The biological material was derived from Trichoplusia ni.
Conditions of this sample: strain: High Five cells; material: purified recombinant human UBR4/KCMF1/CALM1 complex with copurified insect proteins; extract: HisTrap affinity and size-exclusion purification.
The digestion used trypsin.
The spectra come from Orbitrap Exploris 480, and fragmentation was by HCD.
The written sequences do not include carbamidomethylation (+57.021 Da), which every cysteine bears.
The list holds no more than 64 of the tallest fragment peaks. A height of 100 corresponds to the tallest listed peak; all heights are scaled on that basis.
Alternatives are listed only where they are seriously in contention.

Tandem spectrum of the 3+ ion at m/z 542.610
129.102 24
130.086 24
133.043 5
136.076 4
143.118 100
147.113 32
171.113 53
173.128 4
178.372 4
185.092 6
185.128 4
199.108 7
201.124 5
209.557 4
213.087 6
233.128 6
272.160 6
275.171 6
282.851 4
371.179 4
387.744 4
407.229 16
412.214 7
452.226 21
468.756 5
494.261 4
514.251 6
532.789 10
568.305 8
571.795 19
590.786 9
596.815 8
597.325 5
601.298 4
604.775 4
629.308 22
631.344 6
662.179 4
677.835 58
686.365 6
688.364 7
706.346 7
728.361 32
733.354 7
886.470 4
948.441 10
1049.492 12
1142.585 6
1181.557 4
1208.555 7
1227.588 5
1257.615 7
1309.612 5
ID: AVTPDYERISSPYK
Confidence: secure
Molecular formula: C73H112N18O24 | Share of listed intensity explained: 71% | Bond coverage: 7 of 13 | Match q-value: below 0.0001 | Source protein: Talin-1 isoform X1 (LOC113499982, A0A7E5W6Y1) | Position in protein: 3417-3430 | Order not fixed by the main ion series: A1-V2, Y6-S10, P12-Y13
What each peak is:
129.102 24 y1-18
130.086 24 y1-17
133.043 5 ?
136.076 4 immonium Y
143.118 100 a2
147.113 32 y1
171.113 53 b2
173.128 4 VT-28 internal
178.372 4 ?
185.092 6 SP internal
185.128 4 ?
199.108 7 TP internal
201.124 5 VT internal
209.557 4 ?
213.087 6 PD internal
233.128 6 ?
272.160 6 b3
275.171 6 ?
282.851 4 ?
371.179 4 ?
387.744 4 ?
407.229 16 y3
412.214 7 ?
452.226 21 y11(3+)
468.756 5 ?
494.261 4 y4
514.251 6 ?
532.789 10 ?
568.305 8 ?
571.795 19 y9(2+)
590.786 9 ?
596.815 8 ?
597.325 5 ?
601.298 4 b11-18(2+)
604.775 4 ?
629.308 22 y10(2+)
631.344 6 ?
662.179 4 ?
677.835 58 y11(2+)
686.365 6 ?
688.364 7 ?
706.346 7 ?
728.361 32 y12(2+)
733.354 7 ?
886.470 4 ?
948.441 10 ?
1049.492 12 ?
1142.585 6 y9
1181.557 4 ?
1208.555 7 ?
1227.588 5 ?
1257.615 7 y10
1309.612 5 ?